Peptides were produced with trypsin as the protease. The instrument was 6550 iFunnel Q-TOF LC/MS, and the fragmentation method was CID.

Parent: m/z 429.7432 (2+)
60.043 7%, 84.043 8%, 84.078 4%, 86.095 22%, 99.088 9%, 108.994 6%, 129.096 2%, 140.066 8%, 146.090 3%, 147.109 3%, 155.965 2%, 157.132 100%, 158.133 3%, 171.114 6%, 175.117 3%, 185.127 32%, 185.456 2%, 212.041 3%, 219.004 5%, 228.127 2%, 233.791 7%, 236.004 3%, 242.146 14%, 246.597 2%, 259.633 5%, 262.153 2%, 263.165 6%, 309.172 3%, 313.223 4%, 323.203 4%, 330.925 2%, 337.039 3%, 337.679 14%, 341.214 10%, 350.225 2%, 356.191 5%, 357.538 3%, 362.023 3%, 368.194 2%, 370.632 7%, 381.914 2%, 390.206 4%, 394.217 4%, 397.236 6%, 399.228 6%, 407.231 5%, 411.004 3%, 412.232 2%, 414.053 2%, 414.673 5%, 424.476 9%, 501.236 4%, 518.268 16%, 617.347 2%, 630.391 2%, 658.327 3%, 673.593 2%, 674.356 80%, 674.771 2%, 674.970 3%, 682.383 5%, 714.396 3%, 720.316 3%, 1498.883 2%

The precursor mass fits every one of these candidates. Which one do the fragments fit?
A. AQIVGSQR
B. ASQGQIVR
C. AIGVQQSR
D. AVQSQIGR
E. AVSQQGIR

Best fit: C

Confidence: almost certain, 99%
What each peak is: 175.12 -> y1 | 262.15 -> y2 | 390.21 -> y3 | 518.27 -> y4 | 259.63 -> y4²⁺ | 617.35 -> y5 | 309.17 -> y5²⁺ | 674.36 -> y6 | 337.68 -> y6²⁺ | 394.22 -> y7²⁺ | 185.13 -> b2 | 242.15 -> b3 | 341.21 -> b4 | 501.24 -> y4-NH3 | 323.20 -> b4-H2O | 157.13 -> a2 | 356.19 -> int VQQ | 60.04 -> S immonium | 84.04 -> Q-NH3 immonium | 86.10 -> L/I immonium | 158.13 -> a2 13C